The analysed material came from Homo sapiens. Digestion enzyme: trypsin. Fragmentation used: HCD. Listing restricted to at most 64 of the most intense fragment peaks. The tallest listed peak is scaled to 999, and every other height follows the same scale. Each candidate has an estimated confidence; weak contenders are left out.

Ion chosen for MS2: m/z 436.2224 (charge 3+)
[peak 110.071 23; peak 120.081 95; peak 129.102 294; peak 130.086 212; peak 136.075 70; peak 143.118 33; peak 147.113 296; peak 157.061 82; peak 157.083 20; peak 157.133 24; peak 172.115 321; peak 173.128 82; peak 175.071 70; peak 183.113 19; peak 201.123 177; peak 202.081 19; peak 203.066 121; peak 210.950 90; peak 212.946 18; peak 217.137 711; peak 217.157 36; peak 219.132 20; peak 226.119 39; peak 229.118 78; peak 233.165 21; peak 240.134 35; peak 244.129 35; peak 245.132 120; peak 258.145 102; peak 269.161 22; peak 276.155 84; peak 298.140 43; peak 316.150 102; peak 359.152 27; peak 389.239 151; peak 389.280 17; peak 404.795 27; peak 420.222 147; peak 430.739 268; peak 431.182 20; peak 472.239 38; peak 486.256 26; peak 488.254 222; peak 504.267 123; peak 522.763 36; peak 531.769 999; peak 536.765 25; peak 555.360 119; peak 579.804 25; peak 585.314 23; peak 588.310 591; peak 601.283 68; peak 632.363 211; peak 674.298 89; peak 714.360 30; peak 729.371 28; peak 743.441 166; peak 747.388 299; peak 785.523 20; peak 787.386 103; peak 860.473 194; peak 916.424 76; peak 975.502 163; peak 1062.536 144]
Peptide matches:
  MLSDLN[+0.9840]KDLEK, probability 99%
Formula: C55H95N13O21S | Source protein: Synaptonemal complex central element protein 3 (SYCE3, A1L190) | Protein positions: 17-27 | Taxon: Homo sapiens | Measured neutral mass: 1305.645 Da
Peak assignments:
[peak 110.071 23 [?]; peak 120.081 95 [?]; peak 129.102 294 [y1-18]; peak 130.086 212 [y1-17]; peak 136.075 70 [?]; peak 143.118 33 [?]; peak 147.113 296 [y1]; peak 157.061 82 [?]; peak 157.083 20 [?]; peak 157.133 24 [?]; peak 172.115 321 [?]; peak 173.128 82 [internal LS-28]; peak 175.071 70 [internal SD-28]; peak 183.113 19 [internal LS-18]; peak 201.123 177 [internal LS]; peak 202.081 19 [?]; peak 203.066 121 [internal SD]; peak 210.950 90 [?]; peak 212.946 18 [?]; peak 217.137 711 [a2]; peak 217.157 36 [?]; peak 219.132 20 [?]; peak 226.119 39 [?]; peak 229.118 78 [internal DL]; peak 233.165 21 [?]; peak 240.134 35 [?]; peak 244.129 35 [internal N[+0.9840]K]; peak 245.132 120 [b2]; peak 258.145 102 [y2-18]; peak 269.161 22 [?]; peak 276.155 84 [y2]; peak 298.140 43 [internal LSD-18]; peak 316.150 102 [internal LSD]; peak 359.152 27 [?]; peak 389.239 151 [y3]; peak 389.280 17 [?]; peak 404.795 27 [?]; peak 420.222 147 [?]; peak 430.739 268 [y7(2+)]; peak 431.182 20 [?]; peak 472.239 38 [internal DLN[+0.9840]K]; peak 486.256 26 [y4-18]; peak 488.254 222 [y8(2+)]; peak 504.267 123 [y4]; peak 522.763 36 [y9-18(2+)]; peak 531.769 999 [y9(2+)]; peak 536.765 25 [?]; peak 555.360 119 [?]; peak 579.804 25 [y10-17(2+)]; peak 585.314 23 [?]; peak 588.310 591 [y10(2+)]; peak 601.283 68 [?]; peak 632.363 211 [y5]; peak 674.298 89 [?]; peak 714.360 30 [?]; peak 729.371 28 [y6-18]; peak 743.441 166 [?]; peak 747.388 299 [y6]; peak 785.523 20 [?]; peak 787.386 103 [?]; peak 860.473 194 [y7]; peak 916.424 76 [?]; peak 975.502 163 [y8]; peak 1062.536 144 [y9]]